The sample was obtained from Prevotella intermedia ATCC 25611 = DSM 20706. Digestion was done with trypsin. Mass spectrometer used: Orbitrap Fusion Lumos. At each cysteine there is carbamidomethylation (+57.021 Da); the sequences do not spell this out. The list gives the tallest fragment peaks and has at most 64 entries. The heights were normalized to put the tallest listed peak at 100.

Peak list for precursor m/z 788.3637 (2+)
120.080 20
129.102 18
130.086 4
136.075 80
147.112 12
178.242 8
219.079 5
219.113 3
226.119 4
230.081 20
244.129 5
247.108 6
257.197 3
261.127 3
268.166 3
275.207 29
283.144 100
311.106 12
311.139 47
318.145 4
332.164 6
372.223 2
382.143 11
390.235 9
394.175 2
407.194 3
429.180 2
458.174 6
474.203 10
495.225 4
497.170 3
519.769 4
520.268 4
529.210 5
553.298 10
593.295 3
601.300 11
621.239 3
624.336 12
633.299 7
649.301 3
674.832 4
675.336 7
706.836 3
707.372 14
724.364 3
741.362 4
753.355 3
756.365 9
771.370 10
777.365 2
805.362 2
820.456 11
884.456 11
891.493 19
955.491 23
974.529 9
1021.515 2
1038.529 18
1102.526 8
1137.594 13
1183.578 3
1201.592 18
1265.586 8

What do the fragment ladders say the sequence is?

Precursor at m/z 788.3637 and 2+, hence neutral mass 1574.713 Da.

y series (read from the C-terminus; start 19.018, water plus a proton):
y1 147.112: +128.094 = K
y2 275.207: +128.095 = K
y3 390.235: +115.028 = D
y4 553.298: +163.063 = Y
y5 624.336: +71.038 = A
y6 771.370: +147.034 = M(+15.99)
y7 884.456: +113.086 = L/I
y8 955.491: +71.035 = A
y9 1102.526: +147.035 = M(+15.99)
y10 1265.586: +163.060 = Y
How far from the last y ion to MH+? 310.13 = possibly F + Y

b-ion series, N-terminus onward, starting at 1.007 (a proton):
b2 311.139: +310.132 = possibly F + Y
b3 474.203: +163.064 = Y
b4 621.239: +147.036 = M(+15.99)
b6 805.362: +184.123 = possibly A + L/I

The steps fix {310.132}YM[Oxidation]ALM[Oxidation]AYDKK, where a mass stands for residues that they leave open. Mass does not tell L from I, so L stands for either.

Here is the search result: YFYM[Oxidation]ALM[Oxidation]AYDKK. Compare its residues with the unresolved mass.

YF weighs 310.132, for the gap of 310.132.
Total: 1574.715 Da calculated, 1574.713 Da from the precursor.

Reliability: 0.99
Ions assigned: 120.08 -> imm F; 129.10 -> y1-H2O; 130.09 -> y1-NH3; 136.08 -> imm Y; 147.11 -> y1; 219.08 -> M[Oxidation]A internal; 244.13 -> DK internal; 257.20 -> y2-H2O; 261.13 -> LM[Oxidation] internal; 275.21 -> y2; 283.14 -> a2; 311.11 -> YM[Oxidation] internal; 311.14 -> b2; 332.16 -> M[Oxidation]AL internal; 372.22 -> y3-H2O; 382.14 -> YM[Oxidation]A internal; 390.24 -> y3; 407.19 -> YDK internal; 458.17 -> FYM[Oxidation] internal; 474.20 -> b3; 495.23 -> YM[Oxidation]AL internal; 497.17 -> M[Oxidation]AYD internal; 529.21 -> FYM[Oxidation]A internal; 553.30 -> y4; 601.30 -> y10-CH4SO++; 621.24 -> b4; 624.34 -> y5; 633.30 -> y10++; 674.83 -> y11-CH4SO++; 706.84 -> y11++; 707.37 -> y6-CH4SO; 741.36 -> b6-CH4SO; 753.36 -> y6-H2O; 756.37 -> parent-CH4SO++; 771.37 -> y6; 777.37 -> a6; 805.36 -> b6; 820.46 -> y7-CH4SO; 884.46 -> y7; 891.49 -> y8-CH4SO; 955.49 -> y8; 1038.53 -> y9-CH4SO; 1102.53 -> y9; 1201.59 -> y10-CH4SO; 1265.59 -> y10